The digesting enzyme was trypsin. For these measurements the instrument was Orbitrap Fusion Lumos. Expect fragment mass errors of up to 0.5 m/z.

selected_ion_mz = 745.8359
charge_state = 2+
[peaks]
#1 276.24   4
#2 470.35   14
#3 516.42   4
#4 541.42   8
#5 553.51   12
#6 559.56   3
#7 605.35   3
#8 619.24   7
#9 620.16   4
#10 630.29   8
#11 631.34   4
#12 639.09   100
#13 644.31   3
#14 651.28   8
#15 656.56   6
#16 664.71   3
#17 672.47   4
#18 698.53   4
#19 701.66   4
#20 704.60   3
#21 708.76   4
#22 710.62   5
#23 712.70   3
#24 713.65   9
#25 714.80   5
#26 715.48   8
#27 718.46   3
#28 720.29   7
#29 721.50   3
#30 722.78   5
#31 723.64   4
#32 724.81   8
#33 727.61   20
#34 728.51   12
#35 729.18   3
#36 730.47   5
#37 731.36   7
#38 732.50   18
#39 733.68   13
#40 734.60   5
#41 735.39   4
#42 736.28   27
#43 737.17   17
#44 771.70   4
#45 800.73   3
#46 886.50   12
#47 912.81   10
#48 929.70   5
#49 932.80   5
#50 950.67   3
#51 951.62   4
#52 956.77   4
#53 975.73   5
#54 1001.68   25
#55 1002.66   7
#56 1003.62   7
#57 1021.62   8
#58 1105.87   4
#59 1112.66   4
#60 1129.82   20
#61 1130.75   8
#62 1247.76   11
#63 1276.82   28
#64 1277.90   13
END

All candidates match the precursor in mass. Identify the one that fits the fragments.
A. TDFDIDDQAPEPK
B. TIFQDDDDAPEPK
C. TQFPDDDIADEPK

B, that is, TIFQDDDDAPEPK. The matched b and y ions number 5 for A, 14 for B and 7 for C.

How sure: very high, 99%
Peak annotations: y11^2 (639.09) | y11 (1276.82) | y9 (1001.68) | y10 (1129.82) | y4 (470.35) | y11 isotope (1277.90) | y8 (886.50) | b11 (1247.76) | y10 isotope (1130.75) | y5 (541.42) | b9 (1021.62) | y9 isotope (1002.66) | y6 (656.56) | y7 (771.70) | y10-17 (1112.66) | b8 (950.67) | b5 (605.35)